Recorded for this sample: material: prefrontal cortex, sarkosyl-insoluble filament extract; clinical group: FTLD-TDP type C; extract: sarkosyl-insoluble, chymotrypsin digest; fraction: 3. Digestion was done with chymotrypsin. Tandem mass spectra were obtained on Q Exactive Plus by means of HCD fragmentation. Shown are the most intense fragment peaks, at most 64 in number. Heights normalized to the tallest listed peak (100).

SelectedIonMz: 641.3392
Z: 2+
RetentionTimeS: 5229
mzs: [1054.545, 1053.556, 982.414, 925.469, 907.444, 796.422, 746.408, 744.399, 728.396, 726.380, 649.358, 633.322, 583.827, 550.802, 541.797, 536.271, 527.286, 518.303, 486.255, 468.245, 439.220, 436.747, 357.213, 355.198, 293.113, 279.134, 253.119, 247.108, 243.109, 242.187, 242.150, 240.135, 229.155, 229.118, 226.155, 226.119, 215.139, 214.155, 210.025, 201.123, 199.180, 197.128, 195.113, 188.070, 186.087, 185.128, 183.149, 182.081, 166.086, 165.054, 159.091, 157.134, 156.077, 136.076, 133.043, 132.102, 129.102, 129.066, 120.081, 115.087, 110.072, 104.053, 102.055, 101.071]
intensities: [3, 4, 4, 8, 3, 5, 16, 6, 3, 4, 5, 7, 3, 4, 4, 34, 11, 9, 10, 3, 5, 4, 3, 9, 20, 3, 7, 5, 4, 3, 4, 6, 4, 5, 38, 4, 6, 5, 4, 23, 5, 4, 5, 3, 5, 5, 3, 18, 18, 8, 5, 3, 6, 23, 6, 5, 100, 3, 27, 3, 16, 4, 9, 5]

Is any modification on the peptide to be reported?
No modification to report.

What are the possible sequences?
DLKEFLPKEY (secure)

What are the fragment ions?
102.06 [imm E] | 120.08 [imm F] | 136.08 [imm Y] | 182.08 [y1+] | 201.12 [a2+] | 226.16 [int(PK)] | 229.12 [b2+] | 242.19 [int(LK)] | 293.11 [y2-H2O+] | 355.20 [int(PKE)] | 357.21 [b3+] | 439.22 [y3+] | 468.25 [b4-H2O+] | 486.26 [b4+] | 527.29 [y8++] | 536.27 [y4+] | 541.80 [b9-H2O++] | 550.80 [b9++] | 583.83 [y9++] | 633.32 [b5+] | 649.36 [y5+] | 728.40 [b6-H2O+] | 746.41 [b6+] | 796.42 [y6+] | 925.47 [y7+] | 1053.56 [y8+]

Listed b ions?
b2, b3, b4, b5, b6 and b9.